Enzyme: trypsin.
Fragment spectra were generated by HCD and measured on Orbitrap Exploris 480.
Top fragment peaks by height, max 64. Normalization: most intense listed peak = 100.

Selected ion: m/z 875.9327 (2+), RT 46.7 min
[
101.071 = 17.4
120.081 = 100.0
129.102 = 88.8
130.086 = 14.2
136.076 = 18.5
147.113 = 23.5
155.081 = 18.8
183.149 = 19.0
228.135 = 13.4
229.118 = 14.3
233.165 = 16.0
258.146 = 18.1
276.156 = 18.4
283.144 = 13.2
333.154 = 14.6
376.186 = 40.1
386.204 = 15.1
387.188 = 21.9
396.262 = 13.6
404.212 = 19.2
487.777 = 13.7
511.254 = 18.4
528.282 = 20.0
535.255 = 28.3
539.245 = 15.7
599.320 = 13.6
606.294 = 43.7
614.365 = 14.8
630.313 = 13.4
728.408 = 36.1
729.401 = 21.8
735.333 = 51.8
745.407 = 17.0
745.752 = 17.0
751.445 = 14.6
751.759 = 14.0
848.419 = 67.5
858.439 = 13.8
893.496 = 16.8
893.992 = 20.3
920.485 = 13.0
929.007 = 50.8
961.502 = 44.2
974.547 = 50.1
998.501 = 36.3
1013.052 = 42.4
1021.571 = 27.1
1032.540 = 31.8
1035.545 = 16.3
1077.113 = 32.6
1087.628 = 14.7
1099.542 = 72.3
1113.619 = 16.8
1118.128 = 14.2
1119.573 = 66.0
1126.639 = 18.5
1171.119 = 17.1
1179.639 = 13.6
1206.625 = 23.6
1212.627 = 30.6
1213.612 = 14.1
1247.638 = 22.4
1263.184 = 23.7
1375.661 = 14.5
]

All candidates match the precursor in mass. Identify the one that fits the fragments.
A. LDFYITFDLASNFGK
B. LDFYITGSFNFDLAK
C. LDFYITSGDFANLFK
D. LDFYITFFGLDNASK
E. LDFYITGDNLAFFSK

Choice E (LDFYITGDNLAFFSK).

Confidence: 0.90
Assignments:
Imm-F 120.081
y1-H2O 129.102
y10 1099.542
b3 376.186
y9 998.501
y11 1212.627
y1 147.113
internal ITGD 387.188
y4 528.282
Imm-Y 136.076
y4-NH3 511.254
b4 539.245
b2 229.118
y1-NH3 130.086
y5 599.320